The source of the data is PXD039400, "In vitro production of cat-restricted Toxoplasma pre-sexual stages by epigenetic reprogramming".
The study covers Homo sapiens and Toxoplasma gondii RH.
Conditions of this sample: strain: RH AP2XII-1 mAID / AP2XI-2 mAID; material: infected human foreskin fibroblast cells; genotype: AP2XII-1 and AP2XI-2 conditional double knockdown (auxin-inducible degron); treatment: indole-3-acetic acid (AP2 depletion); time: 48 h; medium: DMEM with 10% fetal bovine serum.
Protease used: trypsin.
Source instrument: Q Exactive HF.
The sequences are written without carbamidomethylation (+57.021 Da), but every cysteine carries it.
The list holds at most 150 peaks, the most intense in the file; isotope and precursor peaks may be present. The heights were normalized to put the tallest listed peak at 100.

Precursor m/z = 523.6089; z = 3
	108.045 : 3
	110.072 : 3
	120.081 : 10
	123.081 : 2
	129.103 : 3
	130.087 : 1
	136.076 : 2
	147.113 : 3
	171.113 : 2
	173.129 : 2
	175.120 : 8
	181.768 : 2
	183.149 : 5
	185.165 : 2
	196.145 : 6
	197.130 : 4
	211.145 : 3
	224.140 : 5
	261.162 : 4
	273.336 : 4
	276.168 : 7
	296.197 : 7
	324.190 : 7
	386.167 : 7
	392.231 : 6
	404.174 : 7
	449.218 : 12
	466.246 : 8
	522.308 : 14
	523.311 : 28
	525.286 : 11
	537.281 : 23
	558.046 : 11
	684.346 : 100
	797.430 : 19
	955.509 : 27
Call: TSTNPIASIFAW[Trp->Kynurenin]TR
Posterior probability: 0.90
Modified residues: oxidation to kynurenine on W12; Formula: C70H109N19O22; Calculated mass: 1567.7995 Da; Mass error: +3.4 ppm; Explained intensity: 65%; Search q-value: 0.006; Observed mass: 1567.805 Da; Order taken from the database: T1-N4, P5-I6, A7-S8
Fragment assignments: 120.081 Imm-F | 175.120 y1+ | 183.149 internal-PI-CO | 211.145 internal-PI | 261.162 internal-IF | 276.168 y2+ | 386.167 b4-H2O+ | 404.174 b4+ | 449.218 y3-NH3+ | 466.246 y3+ | 537.281 y4+ | 684.346 y5+ | 797.430 y6+ | 955.509 y8+